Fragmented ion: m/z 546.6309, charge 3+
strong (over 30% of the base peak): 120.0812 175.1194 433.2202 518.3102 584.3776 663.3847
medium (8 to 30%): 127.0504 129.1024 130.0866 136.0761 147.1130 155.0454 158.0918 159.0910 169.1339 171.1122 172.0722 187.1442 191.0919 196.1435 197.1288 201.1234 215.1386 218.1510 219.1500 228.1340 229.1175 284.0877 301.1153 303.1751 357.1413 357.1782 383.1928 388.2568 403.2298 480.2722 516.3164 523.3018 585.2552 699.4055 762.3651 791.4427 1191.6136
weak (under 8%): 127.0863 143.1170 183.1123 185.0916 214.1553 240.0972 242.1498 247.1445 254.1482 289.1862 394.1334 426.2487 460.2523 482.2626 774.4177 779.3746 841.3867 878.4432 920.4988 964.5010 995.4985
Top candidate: VEQLPSGDLDPVGLAK (good)
Modified residues: none
Precursor mass error: +2.2 ppm
Intensity explained: 19%
Protein match: Transketolase (tkt, A0ABY3Z9W4)
Residues: 230-245
Protein's organism: Streptomyces rimosus
Precursor neutral mass: 1636.871 Da
Order not fixed by the main ion series: V1-E2, L4-L9, P11-V12, G13-L14
Assigned peaks: y1-H2O (129.10), y1-NH3 (130.09), y1 (147.11), a2 (201.12), y2 (218.15), b2 (229.12), b3 (357.18), y4 (388.26), y6 (584.38), y7 (699.41)

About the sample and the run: Species of origin: Streptomyces rimosus subsp. rimosus. Recorded for this sample: material: cells. Protease used: trypsin. The mass spectrometer was Q Exactive HF. Where isotope peaks gave a fragment's charge, it was converted to its singly charged m/z.